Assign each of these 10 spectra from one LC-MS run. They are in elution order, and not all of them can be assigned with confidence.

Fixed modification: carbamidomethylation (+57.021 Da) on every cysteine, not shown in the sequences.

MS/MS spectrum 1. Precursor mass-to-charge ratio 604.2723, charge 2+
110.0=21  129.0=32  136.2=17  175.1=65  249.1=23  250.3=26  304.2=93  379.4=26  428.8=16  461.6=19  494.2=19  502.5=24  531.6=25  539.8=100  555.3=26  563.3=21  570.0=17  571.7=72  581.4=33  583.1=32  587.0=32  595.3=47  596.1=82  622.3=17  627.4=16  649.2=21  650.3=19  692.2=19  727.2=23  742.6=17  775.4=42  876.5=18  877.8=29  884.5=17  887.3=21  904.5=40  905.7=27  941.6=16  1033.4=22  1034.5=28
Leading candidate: ERICSEEER
Confidence: 70%
Fragment assignments: 175.1 is y1 | 304.2 is y2 | 539.8 is y8^2 | 595.3 is precursor-18^2 | 649.2 is y5 | 775.4 is b6 | 887.3 is b7-17 | 904.5 is b7 | 905.7 is b7 isotope | 1033.4 is b8

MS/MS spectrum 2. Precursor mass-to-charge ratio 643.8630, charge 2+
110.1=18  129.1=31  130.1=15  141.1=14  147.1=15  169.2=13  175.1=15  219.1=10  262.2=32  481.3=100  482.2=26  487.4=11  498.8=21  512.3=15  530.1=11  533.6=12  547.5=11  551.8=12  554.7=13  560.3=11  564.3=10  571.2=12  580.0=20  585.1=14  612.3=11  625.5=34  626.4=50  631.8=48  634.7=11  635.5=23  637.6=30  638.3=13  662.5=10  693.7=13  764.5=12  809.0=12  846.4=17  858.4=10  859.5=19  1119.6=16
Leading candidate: QLQQKQASSIR
Confidence: 40%
Other candidates: ALGARRESLASR (prob. 10%)
Fragment assignments under the best match: 175.1 is y1 | 481.3 is b4-17 | 482.2 is b4-17 isotope | 580.0 is y10^2 | 626.4 is b5 | 634.7 is precursor-18^2

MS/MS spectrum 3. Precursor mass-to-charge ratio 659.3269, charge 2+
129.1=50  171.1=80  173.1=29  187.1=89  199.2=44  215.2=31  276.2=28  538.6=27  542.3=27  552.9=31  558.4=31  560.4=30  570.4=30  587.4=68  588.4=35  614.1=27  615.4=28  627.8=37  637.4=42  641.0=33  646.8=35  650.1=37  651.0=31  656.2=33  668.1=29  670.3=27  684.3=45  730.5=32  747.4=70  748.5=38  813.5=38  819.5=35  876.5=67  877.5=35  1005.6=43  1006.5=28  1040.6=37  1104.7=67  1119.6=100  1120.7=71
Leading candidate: VVNEECPTITR
Confidence: 95%
Modified residues: only the fixed ones; Formula: C54H92N16O20S; Intensity explained: 44%
Fragment assignments: 171.1 is a2 | 199.2 is b2 | 276.2 is y2 | 560.4 is y9^2 | 587.4 is y5 | 650.1 is precursor-18^2 | 747.4 is y6 | 748.5 is y6 isotope | 876.5 is y7 | 877.5 is y7 isotope | 1005.6 is y8 | 1006.5 is y8 isotope | 1119.6 is y9 | 1120.7 is y9 isotope

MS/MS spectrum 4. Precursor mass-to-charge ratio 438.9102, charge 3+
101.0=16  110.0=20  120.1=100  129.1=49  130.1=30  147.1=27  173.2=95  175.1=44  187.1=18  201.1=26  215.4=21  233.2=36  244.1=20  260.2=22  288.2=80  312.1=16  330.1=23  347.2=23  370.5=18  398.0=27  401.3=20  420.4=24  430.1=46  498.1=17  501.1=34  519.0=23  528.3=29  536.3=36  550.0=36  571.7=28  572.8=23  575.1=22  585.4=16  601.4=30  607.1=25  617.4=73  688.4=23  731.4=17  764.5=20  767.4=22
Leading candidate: KDKFNPVNQPK
Confidence: 60%
Other candidates: DAIVADLESIIR (prob. 10%)
Fragment assignments under the best match: 101.0 is a1 | 120.1 is F immonium | 129.1 is y1-18 | 147.1 is y1 | 187.1 is b3^2 or y3^2 | 244.1 is y2 or b2 | 260.2 is b4^2 | 536.3 is y9^2 or b9^2 | 585.4 is y5

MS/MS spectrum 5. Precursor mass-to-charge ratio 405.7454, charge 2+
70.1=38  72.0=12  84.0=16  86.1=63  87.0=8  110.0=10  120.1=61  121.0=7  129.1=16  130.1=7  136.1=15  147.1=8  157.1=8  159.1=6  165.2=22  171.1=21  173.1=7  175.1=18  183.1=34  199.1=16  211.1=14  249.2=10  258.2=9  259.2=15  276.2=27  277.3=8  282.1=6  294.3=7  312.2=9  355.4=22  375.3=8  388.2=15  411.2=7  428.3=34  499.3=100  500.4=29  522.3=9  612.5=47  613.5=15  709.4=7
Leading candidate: TPVHKTK
Confidence: 50%
Fragment assignments: 70.1 is P immonium | 72.0 is V immonium | 110.0 is H immonium | 129.1 is y1-18 | 147.1 is y1 | 171.1 is a2 | 199.1 is b2 | 282.1 is b5^2 | 355.4 is y6^2 | 612.5 is y5 | 613.5 is y5 isotope | 709.4 is y6

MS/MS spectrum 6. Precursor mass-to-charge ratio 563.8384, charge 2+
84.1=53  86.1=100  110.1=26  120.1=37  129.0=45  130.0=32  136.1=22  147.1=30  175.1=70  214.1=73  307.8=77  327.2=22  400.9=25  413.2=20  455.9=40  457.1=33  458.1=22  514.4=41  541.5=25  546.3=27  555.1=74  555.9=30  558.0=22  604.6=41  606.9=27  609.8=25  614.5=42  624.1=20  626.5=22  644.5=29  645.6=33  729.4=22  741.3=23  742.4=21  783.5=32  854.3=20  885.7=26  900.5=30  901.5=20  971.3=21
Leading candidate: VNIADLAVRR
Confidence: 90%
Modified residues: none; Formula: C48H87N17O14; Intensity explained: 42%
Fragment assignments: 86.1 is L/I immonium | 175.1 is y1 | 214.1 is b2 | 307.8 is y5^2 | 327.2 is b3 | 400.9 is y7^2 | 413.2 is y3-17 | 514.4 is y9^2 | 555.1 is precursor-18^2 | 614.5 is y5 | 626.5 is b6 | 729.4 is y6

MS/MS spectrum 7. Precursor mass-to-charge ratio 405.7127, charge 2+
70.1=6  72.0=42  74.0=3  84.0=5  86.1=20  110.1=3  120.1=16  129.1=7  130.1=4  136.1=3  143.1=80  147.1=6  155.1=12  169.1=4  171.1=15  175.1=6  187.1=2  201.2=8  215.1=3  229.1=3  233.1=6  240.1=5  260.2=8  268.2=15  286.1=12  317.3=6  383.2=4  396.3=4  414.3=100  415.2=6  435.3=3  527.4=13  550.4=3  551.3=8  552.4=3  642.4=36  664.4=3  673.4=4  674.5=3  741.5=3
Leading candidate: no peptide assigned

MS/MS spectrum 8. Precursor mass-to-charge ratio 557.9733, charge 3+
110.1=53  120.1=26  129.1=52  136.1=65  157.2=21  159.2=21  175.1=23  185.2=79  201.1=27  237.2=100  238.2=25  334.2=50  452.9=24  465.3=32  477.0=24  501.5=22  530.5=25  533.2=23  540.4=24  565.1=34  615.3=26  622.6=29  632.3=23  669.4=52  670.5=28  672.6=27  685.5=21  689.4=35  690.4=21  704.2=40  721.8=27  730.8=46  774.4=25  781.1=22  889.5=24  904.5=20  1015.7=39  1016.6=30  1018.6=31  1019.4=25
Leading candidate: RGGGGTELGPPAPPRPR
Confidence: 45%
Other candidates: VIEAIKESLGPSWSR (prob. 30%)
Fragment assignments under the best match: 129.1 is a1 | 136.1 is b3^2 | 157.2 is y1-18 | 175.1 is y1 | 615.3 is b7 | 622.6 is y5

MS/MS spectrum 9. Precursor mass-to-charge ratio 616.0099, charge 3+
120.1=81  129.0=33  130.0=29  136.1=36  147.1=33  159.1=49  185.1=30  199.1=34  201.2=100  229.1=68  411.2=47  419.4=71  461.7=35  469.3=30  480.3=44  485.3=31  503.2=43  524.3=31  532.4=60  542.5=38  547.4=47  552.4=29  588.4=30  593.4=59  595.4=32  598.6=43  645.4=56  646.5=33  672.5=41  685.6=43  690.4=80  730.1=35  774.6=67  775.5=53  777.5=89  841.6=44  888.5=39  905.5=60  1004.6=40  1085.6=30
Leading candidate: SLM(+15.99)ESPFPAPGKTIKVK
Confidence: 80%
Fragment assignments: 120.1 is F immonium | 129.0 is y1-18 | 147.1 is y1 | 201.2 is b2 | 469.3 is y4-18 | 588.4 is y5 | 593.4 is y11^2 | 685.6 is y13^2 | 905.5 is b8

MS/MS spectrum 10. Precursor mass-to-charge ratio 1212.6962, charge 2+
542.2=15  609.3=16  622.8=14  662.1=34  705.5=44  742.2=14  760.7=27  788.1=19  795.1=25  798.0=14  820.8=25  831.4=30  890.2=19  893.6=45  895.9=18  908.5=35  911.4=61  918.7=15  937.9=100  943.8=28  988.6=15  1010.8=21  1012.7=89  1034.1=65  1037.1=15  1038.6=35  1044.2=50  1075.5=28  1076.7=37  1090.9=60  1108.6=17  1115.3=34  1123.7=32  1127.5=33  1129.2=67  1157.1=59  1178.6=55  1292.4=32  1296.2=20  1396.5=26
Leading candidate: LHFIRLLAGGPAKQLEALSYAR
Confidence: 40%
Fragment assignments: 609.3 is y5 | 893.6 is b7 | 1178.6 is y10

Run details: Proteolysis: trypsin. Run on Orbitrap Eclipse. Low-resolution MS/MS; allow 0.5 m/z on fragment masses.